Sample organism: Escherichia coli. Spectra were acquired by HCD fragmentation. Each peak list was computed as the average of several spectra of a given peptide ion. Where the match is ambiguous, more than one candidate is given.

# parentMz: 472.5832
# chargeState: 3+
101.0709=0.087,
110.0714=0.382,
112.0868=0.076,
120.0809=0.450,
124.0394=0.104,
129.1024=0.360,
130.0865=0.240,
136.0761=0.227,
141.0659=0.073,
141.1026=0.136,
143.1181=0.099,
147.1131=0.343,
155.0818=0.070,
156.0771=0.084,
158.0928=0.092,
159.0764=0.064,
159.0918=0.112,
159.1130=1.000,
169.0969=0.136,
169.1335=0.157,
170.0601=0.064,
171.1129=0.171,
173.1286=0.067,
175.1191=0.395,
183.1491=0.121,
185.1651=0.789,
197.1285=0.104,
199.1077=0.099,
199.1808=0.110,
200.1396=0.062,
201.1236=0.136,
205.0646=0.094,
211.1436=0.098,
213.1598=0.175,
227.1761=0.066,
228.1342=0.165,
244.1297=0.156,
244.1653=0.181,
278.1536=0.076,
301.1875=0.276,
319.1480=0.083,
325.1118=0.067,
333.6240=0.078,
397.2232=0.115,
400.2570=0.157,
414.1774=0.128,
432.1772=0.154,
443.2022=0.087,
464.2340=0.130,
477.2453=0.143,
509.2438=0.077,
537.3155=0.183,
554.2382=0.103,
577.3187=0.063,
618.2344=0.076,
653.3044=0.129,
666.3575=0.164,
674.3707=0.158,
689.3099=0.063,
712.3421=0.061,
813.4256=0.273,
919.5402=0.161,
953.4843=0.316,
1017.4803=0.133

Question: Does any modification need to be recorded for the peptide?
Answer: The answer is yes: oxidation on M6.

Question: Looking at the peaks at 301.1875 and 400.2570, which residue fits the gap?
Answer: Taking the difference yields 99.0695, in agreement with valine (V), residue mass 99.0684.

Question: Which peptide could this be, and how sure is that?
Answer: {"IVSVGM[+15.9949]FEHVGPK": "99%"}

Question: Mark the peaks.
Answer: 147.1131 = y1; 244.1653 = y2; 301.1875 = y3; 400.2570 = y4; 537.3155 = y5; 666.3575 = y6; 813.4256 = y7; 1017.4803 = y9; 509.2438 = y9++; 213.1598 = b2; 129.1024 = y1-H2O; 130.0865 = y1-NH3; 953.4843 = y9-CH4SO; 477.2453 = y9-CH4SO++; 185.1651 = a2; 244.1297 = SVG internal; 414.1774 = FEH internal; 110.0714 = H immonium; 120.0809 = F immonium

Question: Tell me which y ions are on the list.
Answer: y1, y2, y3, y4, y5, y6, y7 and y9.

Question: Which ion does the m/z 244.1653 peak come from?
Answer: For m/z 244.1653, the assignment is y2: the last 2 residues (PK), charge 1+.

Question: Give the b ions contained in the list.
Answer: b2.